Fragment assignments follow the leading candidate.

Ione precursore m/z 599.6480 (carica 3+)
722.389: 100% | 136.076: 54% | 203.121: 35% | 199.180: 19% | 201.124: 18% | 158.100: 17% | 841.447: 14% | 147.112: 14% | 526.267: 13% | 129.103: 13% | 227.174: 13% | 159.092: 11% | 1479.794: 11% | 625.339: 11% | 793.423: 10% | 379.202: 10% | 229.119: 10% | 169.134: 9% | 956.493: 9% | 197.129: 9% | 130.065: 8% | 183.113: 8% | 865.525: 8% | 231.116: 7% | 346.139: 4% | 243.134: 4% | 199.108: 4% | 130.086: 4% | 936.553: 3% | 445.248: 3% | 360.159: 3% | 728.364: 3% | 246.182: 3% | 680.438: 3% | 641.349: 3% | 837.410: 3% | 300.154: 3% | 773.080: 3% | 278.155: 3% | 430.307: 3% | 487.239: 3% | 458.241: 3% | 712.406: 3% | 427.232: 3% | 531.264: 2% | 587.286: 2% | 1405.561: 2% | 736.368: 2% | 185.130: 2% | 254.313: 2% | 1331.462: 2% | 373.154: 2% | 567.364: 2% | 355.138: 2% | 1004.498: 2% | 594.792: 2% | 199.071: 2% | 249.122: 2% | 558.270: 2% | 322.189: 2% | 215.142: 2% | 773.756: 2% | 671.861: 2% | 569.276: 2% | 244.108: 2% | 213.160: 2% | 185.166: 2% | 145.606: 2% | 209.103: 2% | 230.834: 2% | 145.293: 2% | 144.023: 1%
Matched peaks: y1 +K (147.112) | y2 +M (278.155) | y3 +T (379.202) | y4 +F (526.267) | y5 +V (625.339) | y6 +P (722.389) | y7 +A (793.423) | y8 +Y (956.493) | b2 +LL (227.174) | b6 (712.406) | b7 +E (841.447) | b8 +Y (1004.498) | y1-H2O (129.103) | y1-NH3 (130.086) | a2 (199.180) | internal-PV-CO (169.134) | internal-PV (197.129) | internal-LE (243.134) | internal-GW (244.108) | internal-FT (249.122) | internal-LEG (300.154) | internal-PVFT (445.248) | immonium Y (136.076) | immonium W (159.092)
Candidate: LLLEGWEYAPVFTMK (prob. 0.99)
PTMs: none; Chemical formula: C87H129N17O22S; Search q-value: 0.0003; From protein: C2 domain-containing protein (NEMVEDRAFT_v1g98802, A7RZG6); Position in protein: 850-864; Organism: Nematostella vectensis; Order not fixed by the main ion series: L3-W6

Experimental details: Species: Nematostella vectensis. Protease used: trypsin. MS/MS acquired on Q Exactive. Charge deconvolution was applied to those fragments whose charge was readable.